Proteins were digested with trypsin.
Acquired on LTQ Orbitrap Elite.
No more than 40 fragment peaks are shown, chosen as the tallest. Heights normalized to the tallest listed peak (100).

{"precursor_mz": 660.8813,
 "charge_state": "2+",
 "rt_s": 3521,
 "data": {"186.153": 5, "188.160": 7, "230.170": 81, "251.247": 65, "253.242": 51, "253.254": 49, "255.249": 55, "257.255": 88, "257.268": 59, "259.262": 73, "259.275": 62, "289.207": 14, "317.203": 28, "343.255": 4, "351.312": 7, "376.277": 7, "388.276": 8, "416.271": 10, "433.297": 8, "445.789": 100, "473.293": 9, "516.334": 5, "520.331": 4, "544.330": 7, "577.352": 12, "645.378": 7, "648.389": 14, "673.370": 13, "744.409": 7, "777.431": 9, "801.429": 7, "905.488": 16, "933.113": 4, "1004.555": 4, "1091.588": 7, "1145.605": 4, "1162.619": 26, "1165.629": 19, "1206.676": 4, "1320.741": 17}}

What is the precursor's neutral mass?
With 1.00728 as the proton mass, (m/z − 1.00728) × 2 = 1319.748 Da.

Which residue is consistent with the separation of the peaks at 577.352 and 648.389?
The match is alanine (A): gap 71.037, residue mass 71.037.

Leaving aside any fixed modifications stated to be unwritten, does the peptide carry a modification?
Yes; a TMT 6/10/11-plex tag on the N-terminus and a TMT 6/10/11-plex tag on K10.

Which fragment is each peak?
tag ion at 230.170; a1+ at 289.207; b1+ at 317.203; y1+ at 376.277; a2+ at 388.276; b2+ at 416.271; y2+ at 433.297; b3+ at 473.293; a4+ at 516.334; y3+ at 520.331; b4+ at 544.330; y4+ at 577.352; a5+ at 645.378; y5+ at 648.389; b5+ at 673.370; b6+ at 744.409; y6+ at 777.431; b7+ at 801.429; y8+ at 905.488; y9+ at 1004.555

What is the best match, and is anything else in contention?
[+229.1629]-SVGAEAGSGK[+229.1629]
Probability correct: 0.99
Alternative assignments: nothing close

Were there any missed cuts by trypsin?
None present.

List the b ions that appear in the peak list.
b1, b2, b3, b4, b5, b6 and b7.

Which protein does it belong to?
MEGF8 (MGAL_10B076749, A0A8B6CFX8), residues 1957 to 1966.

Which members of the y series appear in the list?
y1, y2, y3, y4, y5, y6, y8 and y9.